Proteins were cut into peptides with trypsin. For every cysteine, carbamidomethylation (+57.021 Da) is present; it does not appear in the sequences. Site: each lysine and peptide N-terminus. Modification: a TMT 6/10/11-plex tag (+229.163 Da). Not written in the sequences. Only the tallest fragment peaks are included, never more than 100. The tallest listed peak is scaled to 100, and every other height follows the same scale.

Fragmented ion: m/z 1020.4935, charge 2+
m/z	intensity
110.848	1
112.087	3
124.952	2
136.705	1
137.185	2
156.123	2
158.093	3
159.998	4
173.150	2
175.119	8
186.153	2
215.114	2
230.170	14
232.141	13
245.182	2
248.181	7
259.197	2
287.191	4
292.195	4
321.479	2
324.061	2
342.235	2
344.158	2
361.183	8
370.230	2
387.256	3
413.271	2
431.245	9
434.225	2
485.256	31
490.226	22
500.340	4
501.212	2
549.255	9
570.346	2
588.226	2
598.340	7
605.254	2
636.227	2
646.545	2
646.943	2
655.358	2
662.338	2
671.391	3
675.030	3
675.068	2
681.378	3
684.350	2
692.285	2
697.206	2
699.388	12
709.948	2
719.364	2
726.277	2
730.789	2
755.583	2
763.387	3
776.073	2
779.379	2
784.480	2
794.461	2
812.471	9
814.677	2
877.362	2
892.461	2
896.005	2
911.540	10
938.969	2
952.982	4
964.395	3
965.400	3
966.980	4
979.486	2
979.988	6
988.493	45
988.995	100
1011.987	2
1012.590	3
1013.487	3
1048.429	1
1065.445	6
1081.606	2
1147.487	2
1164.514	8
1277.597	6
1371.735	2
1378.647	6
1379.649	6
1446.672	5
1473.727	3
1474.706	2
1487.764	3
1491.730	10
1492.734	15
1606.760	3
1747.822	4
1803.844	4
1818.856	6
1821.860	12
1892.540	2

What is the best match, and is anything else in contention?
GM[+15.9949]DITIVTSANSDEEGR, probability 0.99

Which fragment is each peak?
988.995 [precursor-CH4SO^2+i], 988.493 [precursor-CH4SO^2], 485.256 [b3-CH4SO], 490.226 [y4], 1492.734 [y14+i], 230.170 [cleaved tag], 232.141 [y2], 699.388 [b5-CH4SO], 1491.730 [y14], 911.540 [b7-CH4SO], 549.255 [b3], 812.471 [b6-CH4SO], 1164.514 [y11], 361.183 [y3], 175.119 [y1], 598.340 [b4-CH4SO], 1379.649 [y13+i], 1378.647 [y13], 1277.597 [y12], 1065.445 [y10], 287.191 [b1], 965.400 [y9+i], 964.395 [y9], 1606.760 [y15], 158.093 [y1-NH3], 763.387 [b5], 112.087 [R-NH3 immonium], 1012.590 [b8-CH4SO], 1473.727 [y14-H2O], 877.362 [y8], 1474.706 [y14-NH3], 692.285 [y6], 1371.735 [b12-CH4SO], 605.254 [y5], 215.114 [y2-NH3], 1147.487 [y11-NH3], 662.338 [b4], 434.225 [b2], 259.197 [a1], 588.226 [y5-NH3], 1011.987 [precursor-NH3^2], 370.230 [b2-CH4SO], 344.158 [y3-NH3]